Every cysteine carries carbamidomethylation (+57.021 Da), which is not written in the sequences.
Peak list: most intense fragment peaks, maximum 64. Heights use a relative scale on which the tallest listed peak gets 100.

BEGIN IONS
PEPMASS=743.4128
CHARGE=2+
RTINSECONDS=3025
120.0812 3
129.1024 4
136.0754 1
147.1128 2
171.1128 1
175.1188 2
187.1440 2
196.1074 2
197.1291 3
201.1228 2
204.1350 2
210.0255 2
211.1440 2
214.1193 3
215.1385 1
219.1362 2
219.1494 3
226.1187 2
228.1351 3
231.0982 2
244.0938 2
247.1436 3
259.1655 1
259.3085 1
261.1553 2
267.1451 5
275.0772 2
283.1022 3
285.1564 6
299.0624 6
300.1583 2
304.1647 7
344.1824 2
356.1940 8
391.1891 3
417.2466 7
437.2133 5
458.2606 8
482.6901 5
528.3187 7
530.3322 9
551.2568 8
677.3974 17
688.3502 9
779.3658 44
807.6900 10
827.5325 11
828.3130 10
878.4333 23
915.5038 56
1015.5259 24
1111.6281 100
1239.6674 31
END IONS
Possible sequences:
- FVGAPVPCGVIITR: 0.80
Neutral mass: 1484.811 Da
Fragment annotation: 175.12 is y(1), 915.50 is y(8), 458.26 is y(8)^2, 1111.63 is y(10), 247.14 is b(2), 304.16 is b(3), 219.15 is a(2), 187.14 is int(IT-CO), 197.13 is int(PV), 215.14 is int(IT), 226.12 is int(GAP), 228.14 is int(VGA), 120.08 is immonium F

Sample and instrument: Sample organism: Chlamydomonas reinhardtii. Conditions of this sample: material: cells, membrane-enriched pellet; treatment: control (UV-B blocked); time: 16 h; medium: High Salt Medium. Proteolytic enzyme: trypsin. Mass spectrometer: Q Exactive HF.